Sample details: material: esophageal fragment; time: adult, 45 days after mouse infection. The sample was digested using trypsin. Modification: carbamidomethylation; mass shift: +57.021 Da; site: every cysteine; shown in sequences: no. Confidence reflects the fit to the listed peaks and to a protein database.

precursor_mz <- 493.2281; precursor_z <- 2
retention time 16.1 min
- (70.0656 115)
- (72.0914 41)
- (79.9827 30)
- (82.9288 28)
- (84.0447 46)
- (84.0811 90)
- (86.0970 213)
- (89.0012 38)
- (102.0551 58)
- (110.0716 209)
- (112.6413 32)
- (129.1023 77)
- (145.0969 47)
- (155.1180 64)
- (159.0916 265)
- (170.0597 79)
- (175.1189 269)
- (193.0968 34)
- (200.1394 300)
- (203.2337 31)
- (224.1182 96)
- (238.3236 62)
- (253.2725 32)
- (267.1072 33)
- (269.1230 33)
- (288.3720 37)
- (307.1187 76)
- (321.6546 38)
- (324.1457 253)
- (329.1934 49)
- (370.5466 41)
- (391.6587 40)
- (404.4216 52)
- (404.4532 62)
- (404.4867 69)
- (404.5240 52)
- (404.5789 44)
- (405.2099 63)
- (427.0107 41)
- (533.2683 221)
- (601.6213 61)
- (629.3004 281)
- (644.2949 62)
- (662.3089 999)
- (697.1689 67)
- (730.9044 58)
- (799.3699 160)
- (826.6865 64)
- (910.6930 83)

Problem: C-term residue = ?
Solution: R (arginine).

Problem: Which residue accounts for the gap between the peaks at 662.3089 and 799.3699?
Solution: They sit 137.0610 apart, and that matches histidine (H) (residue mass 137.0589).

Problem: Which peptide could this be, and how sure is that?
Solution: WHEQTER, probability 99%

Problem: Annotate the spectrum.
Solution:
662.3089: y5
175.1189: y1
159.0916: W immonium
324.1457: b2
533.2683: y4
110.0716: H immonium
799.3699: y6
405.2099: y3
644.2949: y5-H2O
102.0551: E immonium
84.0447: E-H2O immonium
267.1072: int HE

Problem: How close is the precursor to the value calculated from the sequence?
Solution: The calculated m/z equals 493.2279; accordingly, the error equals +0.3 ppm.

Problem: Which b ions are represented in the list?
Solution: b2.